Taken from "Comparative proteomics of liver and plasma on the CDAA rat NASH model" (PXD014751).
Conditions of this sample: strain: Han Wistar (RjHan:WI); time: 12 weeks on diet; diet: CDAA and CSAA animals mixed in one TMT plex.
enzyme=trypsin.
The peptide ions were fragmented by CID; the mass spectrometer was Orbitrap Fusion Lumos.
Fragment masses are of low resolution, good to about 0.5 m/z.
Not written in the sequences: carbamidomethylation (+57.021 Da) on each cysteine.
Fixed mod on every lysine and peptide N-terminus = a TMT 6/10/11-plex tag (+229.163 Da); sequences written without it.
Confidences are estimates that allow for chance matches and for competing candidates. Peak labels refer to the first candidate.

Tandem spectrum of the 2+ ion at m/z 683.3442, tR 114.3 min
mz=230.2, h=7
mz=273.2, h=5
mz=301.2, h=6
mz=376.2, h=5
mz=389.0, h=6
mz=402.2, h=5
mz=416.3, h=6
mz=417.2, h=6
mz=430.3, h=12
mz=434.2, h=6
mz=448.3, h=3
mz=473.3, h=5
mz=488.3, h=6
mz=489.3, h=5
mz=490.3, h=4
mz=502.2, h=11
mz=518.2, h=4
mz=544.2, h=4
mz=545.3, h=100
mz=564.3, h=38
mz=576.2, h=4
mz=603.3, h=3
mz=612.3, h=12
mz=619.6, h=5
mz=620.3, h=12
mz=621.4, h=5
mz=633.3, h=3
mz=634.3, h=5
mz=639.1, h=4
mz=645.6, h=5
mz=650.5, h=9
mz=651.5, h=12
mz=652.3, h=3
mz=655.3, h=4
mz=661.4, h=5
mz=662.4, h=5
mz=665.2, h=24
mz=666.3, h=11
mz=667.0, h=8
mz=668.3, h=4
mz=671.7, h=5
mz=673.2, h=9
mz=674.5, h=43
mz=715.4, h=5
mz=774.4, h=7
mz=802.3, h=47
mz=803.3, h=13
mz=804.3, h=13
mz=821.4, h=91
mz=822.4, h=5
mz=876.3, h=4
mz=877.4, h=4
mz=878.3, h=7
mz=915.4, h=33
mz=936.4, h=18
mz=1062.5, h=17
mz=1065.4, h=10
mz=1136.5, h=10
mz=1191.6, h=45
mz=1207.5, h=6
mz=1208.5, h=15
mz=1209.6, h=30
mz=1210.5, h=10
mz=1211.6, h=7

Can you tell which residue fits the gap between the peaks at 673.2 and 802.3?
gap=129.1; residue=glutamate (E); residue mass=129.0

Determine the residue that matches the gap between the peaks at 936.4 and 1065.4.
Gap 129.0: glutamate (E), residue mass 129.0.

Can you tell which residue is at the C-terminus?
Arginine, i.e. R.

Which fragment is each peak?
564.3: y4+, 821.4: y6+ +QE, 936.4: y7+ +D, 1065.4: y8+ +E, 301.2: b1+ +A, 430.3: b2+ +E, 545.3: b3+ +D, 673.2: b4+ +Q, 802.3: b5+ +E, 915.4: b6+ +L, 1062.5: b7+ +F, 1191.6: b8+ +E, 434.2: y3-NH3+, 655.3: b4-H2O+, 273.2: a1+, 402.2: a2+, 774.4: a5+, 674.5: parent-H2O++, 822.4: y6+ iso1

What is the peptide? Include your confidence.
AEDQELFER
Confidence: 99%

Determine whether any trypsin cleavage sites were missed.
The peptide contains none.

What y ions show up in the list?
y4, y6, y7 and y8.